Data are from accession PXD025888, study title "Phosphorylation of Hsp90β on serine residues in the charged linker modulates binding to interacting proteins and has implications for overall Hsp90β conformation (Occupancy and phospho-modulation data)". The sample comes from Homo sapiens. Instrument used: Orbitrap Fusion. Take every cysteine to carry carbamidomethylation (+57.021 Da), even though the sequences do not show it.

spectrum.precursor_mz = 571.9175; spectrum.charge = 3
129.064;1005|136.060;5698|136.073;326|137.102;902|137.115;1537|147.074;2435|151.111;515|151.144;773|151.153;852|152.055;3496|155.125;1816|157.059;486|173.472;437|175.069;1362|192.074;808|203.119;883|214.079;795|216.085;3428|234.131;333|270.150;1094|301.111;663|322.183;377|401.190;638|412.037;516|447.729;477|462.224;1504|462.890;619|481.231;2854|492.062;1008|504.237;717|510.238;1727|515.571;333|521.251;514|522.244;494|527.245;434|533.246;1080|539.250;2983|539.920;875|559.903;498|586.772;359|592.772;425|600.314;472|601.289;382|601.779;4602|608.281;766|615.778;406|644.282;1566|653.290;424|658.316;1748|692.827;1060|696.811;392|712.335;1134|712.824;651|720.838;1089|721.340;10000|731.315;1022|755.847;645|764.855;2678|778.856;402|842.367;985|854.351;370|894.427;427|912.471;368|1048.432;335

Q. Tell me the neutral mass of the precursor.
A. Evaluating 3 × (m/z − 1.00728) gives 1712.731 Da.

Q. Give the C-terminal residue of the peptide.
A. K, that is, lysine.

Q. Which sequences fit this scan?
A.
- SSGS[+79.9663]LGHR[+10.0083]PSQEMDK[+8.0142] (secure)

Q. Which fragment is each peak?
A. y1-18 137.115 | a2 147.074 | y1 155.125 | b2-18 157.059 | b2 175.069 | b3-18 214.079 | y2 270.150 | b4-98 301.111 | y3 401.190 | prec-98^3+ 539.250 | y10^2+ 601.779 | b7-98 608.281 | y11^2+ 658.316 | y12-98^2+ 692.827 | y13-98^2+ 721.340 | b14-98^2+ 731.315 | y14-98^2+ 764.855 | y7 842.367 | b8-18 854.351

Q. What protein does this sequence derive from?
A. Centrosomal protein of 170 kDa (CEP170, Q5SW79), residues 463 to 477.

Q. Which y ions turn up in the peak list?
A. y1, y2, y3, y7, y10 and y11.